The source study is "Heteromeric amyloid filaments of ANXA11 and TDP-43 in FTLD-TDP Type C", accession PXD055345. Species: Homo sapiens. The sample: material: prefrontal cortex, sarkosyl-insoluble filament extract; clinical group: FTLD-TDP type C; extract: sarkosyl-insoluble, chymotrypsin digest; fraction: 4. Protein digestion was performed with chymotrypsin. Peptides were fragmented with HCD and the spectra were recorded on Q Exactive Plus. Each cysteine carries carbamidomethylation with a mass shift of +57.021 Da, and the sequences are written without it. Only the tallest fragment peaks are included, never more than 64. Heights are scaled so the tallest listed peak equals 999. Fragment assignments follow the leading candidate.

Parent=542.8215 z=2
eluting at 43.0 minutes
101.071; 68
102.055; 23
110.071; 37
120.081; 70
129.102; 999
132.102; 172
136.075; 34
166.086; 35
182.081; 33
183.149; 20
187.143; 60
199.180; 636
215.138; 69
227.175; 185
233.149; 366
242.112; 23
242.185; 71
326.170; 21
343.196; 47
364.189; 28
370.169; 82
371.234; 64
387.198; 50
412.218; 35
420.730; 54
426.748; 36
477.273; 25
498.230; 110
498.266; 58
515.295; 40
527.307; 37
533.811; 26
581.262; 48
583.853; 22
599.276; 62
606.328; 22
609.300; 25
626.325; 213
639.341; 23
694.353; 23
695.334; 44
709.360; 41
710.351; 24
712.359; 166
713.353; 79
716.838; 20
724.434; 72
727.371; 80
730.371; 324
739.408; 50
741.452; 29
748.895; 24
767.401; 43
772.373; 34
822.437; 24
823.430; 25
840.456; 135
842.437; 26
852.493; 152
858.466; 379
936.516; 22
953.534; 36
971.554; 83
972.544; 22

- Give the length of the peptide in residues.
  11 residues.

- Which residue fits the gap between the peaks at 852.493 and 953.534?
  The gap is 101.041, which matches threonine (T), residue mass 101.048.

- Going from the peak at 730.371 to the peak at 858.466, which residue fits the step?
  Delta = 128.095; match: lysine (K) (residue mass 128.095).

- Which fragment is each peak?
  132.102: y1
233.149: y2
730.371: y8
858.466: y9
971.554: y10
227.175: b2
724.434: b8
852.493: b9
426.748: b9^2
953.534: b10
477.273: b10^2
215.138: y2-H2O
343.196: y3-H2O
712.359: y8-H2O
840.456: y9-H2O
420.730: y9-H2O^2
936.516: b10-NH3
199.180: a2
533.811: precursor-H2O^2
242.112: int. PGS
242.185: int. IK
370.169: int. PGSGA
498.230: int. PGSGAQ
101.071: imm(Q)

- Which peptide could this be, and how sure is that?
  1) IIKPGSGAQTL, probability 0.99

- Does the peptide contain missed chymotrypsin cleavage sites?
  No missed cleavages.

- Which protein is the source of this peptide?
  Neutral amino acid transporter A (SLC1A4, P43007), residues 138 to 148.

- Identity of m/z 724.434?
  What appears at m/z 724.434 is b8, namely the first 8 residues (IIKPGSGA), charge 1+.

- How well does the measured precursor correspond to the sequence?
  m/z (calc) = 542.8217; error = -0.3 ppm.